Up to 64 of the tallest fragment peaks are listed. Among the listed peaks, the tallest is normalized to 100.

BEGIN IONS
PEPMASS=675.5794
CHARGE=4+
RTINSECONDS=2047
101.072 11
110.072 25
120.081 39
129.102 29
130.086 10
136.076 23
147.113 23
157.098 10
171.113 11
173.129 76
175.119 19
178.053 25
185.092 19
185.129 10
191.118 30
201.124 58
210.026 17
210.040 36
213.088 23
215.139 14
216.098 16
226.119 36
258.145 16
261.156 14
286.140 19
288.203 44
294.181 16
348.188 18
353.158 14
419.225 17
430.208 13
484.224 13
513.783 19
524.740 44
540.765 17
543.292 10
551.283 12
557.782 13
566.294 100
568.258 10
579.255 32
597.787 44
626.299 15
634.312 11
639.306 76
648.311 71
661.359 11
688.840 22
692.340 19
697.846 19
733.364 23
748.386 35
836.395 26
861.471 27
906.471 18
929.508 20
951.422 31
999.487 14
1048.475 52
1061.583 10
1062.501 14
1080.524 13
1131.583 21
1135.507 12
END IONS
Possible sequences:
1. TNHIGHSGYLNTVAVSPDGSLC[+57.0215]ASGGK, 0.99
Modifications: carbamidomethylation on C22; Calculated mass: 2698.2769 Da; Intensity explained: 59%; Bonds covered: 18 of 26; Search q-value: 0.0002; Precursor neutral mass: 2698.288 Da
Identified fragments: 110.072 imm. H, 129.102 y(1)-H2O, 130.086 y(1)-NH3, 136.076 imm. Y, 147.113 y(1), 157.098 int. SP-CO, 171.113 int. IG, 173.129 int. TV-CO, 185.092 int. SP, 201.124 int. TV, 213.088 int. PD, 216.098 b(2), 258.145 int. AVS, 261.156 y(3), 348.188 y(4), 353.158 b(3), 419.225 y(5), 484.224 b(9)²⁺, 524.740 y(11)²⁺, 540.765 b(10)²⁺, 551.283 b(16)³⁺, 568.258 y(12)²⁺, 579.255 y(6), 597.787 b(11)²⁺, 639.306 b(12)-H2O²⁺, 648.311 b(12)²⁺, 688.840 b(13)-H2O²⁺, 692.340 y(7), 697.846 b(13)²⁺, 733.364 b(14)²⁺, 836.395 y(9), 951.422 y(10), 1048.475 y(11), 1080.524 b(10), 1135.507 y(12)

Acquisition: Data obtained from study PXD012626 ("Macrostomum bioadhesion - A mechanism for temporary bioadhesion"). Material from Macrostomum lignano was analysed. Sample details: strain: DV1; material: tail tissue; extract: deglycosylated. Digestion enzyme: trypsin. For these measurements the instrument was Q Exactive and fragmentation was done by HCD.